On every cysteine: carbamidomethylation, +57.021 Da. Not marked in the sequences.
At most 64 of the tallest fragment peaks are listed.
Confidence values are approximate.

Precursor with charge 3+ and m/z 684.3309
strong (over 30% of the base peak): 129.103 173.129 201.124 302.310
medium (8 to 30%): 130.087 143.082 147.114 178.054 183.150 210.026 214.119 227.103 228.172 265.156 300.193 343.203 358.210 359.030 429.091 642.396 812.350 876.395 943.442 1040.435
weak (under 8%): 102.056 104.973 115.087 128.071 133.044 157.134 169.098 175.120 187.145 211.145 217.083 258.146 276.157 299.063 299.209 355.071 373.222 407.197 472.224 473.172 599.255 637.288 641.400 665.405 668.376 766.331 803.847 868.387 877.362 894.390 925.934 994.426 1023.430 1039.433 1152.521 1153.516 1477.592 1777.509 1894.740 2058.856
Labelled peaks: y1+ +K (147.114), y2+ +E (276.157), y3+ +M (407.197), y5+ +TE (637.288), y6+ +E (766.331), y7+ +Q (894.390), y8+ +E (1023.430), y13++ (812.350), y14++ +K (876.395), y15++ +V (925.934), b2+ +SL (201.124), b3+ +V (300.193), y1-H2O+ (129.103), y1-NH3+ (130.087), y2-H2O+ (258.146), y7-NH3+ (877.362), a2+ (173.129), int(PEMD) (473.172), imm E (102.056)
Top candidate: SLVKPEMDKEQETEMEK
Conf.: 99%
Modified residues: none | Molecular formula: C85H143N21O33S2 | Theoretical neutral mass: 2049.9599 Da | Mass error: +5.4 ppm | Explained intensity: 44% | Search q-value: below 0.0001 | Organism: Bos taurus | Order taken from the database: S1-L2, P5-K9, T13-E14

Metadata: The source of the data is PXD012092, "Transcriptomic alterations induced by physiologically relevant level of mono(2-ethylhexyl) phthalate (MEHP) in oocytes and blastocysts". The specimen is from Bos taurus. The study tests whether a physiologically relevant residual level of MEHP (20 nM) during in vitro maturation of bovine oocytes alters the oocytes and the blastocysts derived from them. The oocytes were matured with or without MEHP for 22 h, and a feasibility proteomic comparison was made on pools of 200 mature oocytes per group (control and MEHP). Sample conditions: material: in vitro matured oocytes (pool of 200). Cleavage enzyme: trypsin. Mass spectrometer: Q Exactive.